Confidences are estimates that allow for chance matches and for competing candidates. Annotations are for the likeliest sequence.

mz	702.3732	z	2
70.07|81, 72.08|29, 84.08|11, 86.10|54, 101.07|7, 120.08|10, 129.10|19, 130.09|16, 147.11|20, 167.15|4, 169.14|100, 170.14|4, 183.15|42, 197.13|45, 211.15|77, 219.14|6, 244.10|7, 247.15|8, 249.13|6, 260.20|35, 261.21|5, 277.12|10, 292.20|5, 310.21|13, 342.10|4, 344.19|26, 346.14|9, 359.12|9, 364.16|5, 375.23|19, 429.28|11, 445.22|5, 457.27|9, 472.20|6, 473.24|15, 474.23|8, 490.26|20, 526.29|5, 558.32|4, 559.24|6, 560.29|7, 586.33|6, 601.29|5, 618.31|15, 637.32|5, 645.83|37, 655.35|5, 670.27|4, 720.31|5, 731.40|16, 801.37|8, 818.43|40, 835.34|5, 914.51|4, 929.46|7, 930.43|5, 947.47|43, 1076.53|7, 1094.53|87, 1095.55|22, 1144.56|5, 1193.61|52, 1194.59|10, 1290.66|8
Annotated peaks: 72.08 (immonium V); 84.08 (immonium K-17); 86.10 (immonium L/I); 101.07 (immonium Q); 120.08 (immonium F); 129.10 (y1-18); 130.09 (y1-17); 147.11 (y1); 169.14 (PV-28 internal); 170.14 (PV-28 internal 13C); 183.15 (a2); 197.13 (PV internal); 211.15 (b2); 244.10 (QD internal); 247.15 (VF internal); 249.13 (FE-28 internal); 260.20 (y2); 261.21 (y2 13C); 277.12 (FE internal); 292.20 (b3-18); 310.21 (b3); 344.19 (PVF internal); 359.12 (QDD internal); 375.23 (y3); 472.20 (LQDD internal); 473.24 (PVFE internal); 490.26 (y4); 586.33 (b5); 601.29 (y5-17); 618.31 (y5); 637.32 (y11-17^2); 645.83 (y11^2); 655.35 (b6-18); 731.40 (y6); 818.43 (y7); 914.51 (b8); 929.46 (y8-18); 930.43 (y8-17); 947.47 (y8); 1076.53 (y9-18); 1094.53 (y9); 1095.55 (y9 13C); 1144.56 (b10); 1193.61 (y10); 1194.59 (y10 13C); 1290.66 (y11)
Leading candidate: LPVFESLQDDLK (0.99)
Mods: none
Molecular formula: C64H102N14O21
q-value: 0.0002
Protein: Apoptosis-inducing factor 1, mitochondrial (LOC412212, A0A7M7GQU6)
Residues: 308-319
Species: Apis mellifera
Observed mass: 1402.732 Da
Residues whose order the peaks leave open: none

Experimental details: The sample comes from Apis mellifera. The sample: material: sperm; time: adult male, 2-3 weeks after emergence; method: MudPIT, strong cation exchange then C18, Agilent QTOF. Protein digestion was performed with trypsin.